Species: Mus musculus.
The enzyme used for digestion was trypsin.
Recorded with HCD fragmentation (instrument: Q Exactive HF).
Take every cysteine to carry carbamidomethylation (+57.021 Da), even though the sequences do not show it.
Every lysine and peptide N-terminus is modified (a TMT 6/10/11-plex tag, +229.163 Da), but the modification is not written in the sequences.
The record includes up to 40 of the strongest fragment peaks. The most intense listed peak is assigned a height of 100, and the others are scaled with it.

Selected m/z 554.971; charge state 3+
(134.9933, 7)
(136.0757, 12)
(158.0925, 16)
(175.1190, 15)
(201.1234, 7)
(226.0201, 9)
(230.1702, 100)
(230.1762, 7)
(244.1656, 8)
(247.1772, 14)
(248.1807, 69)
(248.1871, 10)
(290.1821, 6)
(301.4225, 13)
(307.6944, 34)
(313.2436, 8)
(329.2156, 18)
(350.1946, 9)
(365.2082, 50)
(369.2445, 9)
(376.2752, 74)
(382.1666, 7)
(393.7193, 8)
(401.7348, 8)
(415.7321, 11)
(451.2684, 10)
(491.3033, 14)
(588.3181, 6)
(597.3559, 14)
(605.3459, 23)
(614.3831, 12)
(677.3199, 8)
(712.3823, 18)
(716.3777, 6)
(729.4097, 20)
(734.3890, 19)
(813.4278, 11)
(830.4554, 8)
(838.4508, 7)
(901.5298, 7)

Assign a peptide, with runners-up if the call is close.
  RLDDTVENDK - 90%

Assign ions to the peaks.
y1 376.2752
y2 491.3033
y3 605.3459
y4 734.3890
b3 614.3831
b3(2+) 307.6944
b4 729.4097
b4(2+) 365.2082
b5 830.4554
b5(2+) 415.7321
y3-NH3 588.3181
y4-H2O 716.3777
b3-NH3 597.3559
b4-NH3 712.3823
b5-NH3 813.4278
TV internal 201.1234
whole tag 230.1702

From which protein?
RNA-binding region-containing protein 3 (Rnpc3, Q3UZ01), residues 120 to 129.

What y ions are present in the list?
y1, y2, y3 and y4.

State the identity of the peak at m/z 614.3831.
For m/z 614.3831, the assignment is b3: the first 3 residues (RLD), charge 1+.

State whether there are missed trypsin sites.
Uncut after R1; total 1.